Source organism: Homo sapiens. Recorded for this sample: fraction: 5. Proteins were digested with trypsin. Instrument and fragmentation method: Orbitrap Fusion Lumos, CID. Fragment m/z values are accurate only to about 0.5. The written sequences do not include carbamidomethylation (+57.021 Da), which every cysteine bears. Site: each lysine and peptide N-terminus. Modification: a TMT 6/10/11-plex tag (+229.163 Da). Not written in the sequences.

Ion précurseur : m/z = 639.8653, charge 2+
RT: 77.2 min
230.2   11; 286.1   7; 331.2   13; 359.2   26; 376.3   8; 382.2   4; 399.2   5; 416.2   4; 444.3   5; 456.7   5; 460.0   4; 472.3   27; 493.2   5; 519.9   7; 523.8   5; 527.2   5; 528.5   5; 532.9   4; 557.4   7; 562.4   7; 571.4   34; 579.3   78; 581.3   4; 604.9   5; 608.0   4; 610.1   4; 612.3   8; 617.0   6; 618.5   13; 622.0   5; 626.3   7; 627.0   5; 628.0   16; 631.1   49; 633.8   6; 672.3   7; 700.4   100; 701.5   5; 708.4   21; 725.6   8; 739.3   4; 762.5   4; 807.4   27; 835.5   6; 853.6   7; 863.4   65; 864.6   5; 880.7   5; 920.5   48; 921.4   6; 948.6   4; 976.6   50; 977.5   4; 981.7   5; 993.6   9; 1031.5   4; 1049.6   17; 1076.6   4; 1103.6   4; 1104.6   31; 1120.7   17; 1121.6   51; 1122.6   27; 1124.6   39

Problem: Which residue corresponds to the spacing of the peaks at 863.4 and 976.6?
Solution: Here the gap is 113.2, a match for leucine or isoleucine (L/I) with its residue mass of 113.1.

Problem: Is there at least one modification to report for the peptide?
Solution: The answer is no.

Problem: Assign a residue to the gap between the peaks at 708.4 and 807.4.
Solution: Peak-to-peak difference 99.0; matches valine (V), residue mass 99.1.

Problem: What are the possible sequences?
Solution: ELVEYLQR [confident]

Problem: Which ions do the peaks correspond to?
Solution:
- 700.4: b4
- 579.3: y4
- 863.4: b5
- 976.6: b6
- 631.1: precursor-H2O²⁺
- 920.5: y7
- 571.4: b3
- 1104.6: b7
- 807.4: y6
- 472.3: b2
- 359.2: b1
- 708.4: y5
- 331.2: a1
- 562.4: y4-NH3
- 286.1: y2-NH3
- 835.5: a5
- 921.4: y7 isotope
- 701.5: b4 isotope
- 399.2: y3-NH3
- 444.3: a2
- 864.6: b5 isotope
- 977.5: b6 isotope
- 416.2: y3

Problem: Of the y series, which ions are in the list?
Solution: y3, y4, y5, y6 and y7.

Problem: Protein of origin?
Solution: FAST kinase domain-containing protein 3, mitochondrial (FASTKD3, Q14CZ7), residues 642 to 649.